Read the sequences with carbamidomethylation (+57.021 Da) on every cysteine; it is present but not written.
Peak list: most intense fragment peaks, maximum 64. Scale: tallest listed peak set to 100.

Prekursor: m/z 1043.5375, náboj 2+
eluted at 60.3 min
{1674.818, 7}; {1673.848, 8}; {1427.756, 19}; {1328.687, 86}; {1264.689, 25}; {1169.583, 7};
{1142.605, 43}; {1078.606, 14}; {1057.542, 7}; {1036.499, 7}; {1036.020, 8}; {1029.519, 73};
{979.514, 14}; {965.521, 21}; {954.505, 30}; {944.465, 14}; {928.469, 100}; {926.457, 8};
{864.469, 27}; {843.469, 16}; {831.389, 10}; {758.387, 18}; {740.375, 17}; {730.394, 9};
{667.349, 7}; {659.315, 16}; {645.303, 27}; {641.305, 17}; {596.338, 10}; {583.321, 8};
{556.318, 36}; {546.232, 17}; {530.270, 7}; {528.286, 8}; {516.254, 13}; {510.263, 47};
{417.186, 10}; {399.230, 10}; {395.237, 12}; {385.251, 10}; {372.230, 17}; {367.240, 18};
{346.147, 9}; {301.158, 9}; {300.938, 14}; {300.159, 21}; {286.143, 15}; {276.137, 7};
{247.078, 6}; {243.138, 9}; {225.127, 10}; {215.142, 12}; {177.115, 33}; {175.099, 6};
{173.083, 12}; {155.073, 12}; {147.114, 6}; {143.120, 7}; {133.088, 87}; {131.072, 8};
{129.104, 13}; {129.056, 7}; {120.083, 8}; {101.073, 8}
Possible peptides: {"ELGIDMVWLTPM(ox)QPSPQK": 0.99}
Modified residues: oxidation on M12 | Calculated monoisotopic mass: 2085.0275 Da | Precursor error: +15.8 ppm | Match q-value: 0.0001 | Source protein: Alpha,alpha-phosphotrehalase (treC, A0A1D2LT62) | Location: 42-59 | Species: Brochothrix thermosphacta | Order not fixed by the main ion series: E1-L2, I4-M6, P11-Q13, P14-S15, P16-Q17
Annotation: imm(Q) 101.07, y1-H2O 129.10, y1 147.11, a2 215.14, b2-H2O 225.13, b2 243.14, int(DM) 247.08, int(GID) 286.14, b3 300.16, int(DMV) 346.15, y3 372.23, b4-H2O 395.24, int(LGID) 399.23, int(GIDM) 417.19, b5-H2O 510.26, y5 556.32, b6-H2O 641.31, b6 659.32, y6-NH3 667.35, a7 730.39, b7-H2O 740.38, b7 758.39, y8-CH4SO 864.47, b8-H2O 926.46, y8 928.47, b8 944.47, y9-CH4SO 965.52, y9 1029.52, y10-CH4SO 1078.61, y10 1142.61, y11-CH4SO 1264.69, y11 1328.69, y12 1427.76

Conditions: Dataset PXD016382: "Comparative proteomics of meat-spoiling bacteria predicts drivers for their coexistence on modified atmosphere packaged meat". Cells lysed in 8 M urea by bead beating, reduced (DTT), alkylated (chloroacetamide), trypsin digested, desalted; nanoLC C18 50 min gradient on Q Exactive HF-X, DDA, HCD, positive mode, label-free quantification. Conditions of this sample: material: bacterial cells; medium: meat simulation medium; time: exponential growth phase. For digestion, trypsin was used. Fragmentation: HCD; instrument: Q Exactive HF-X.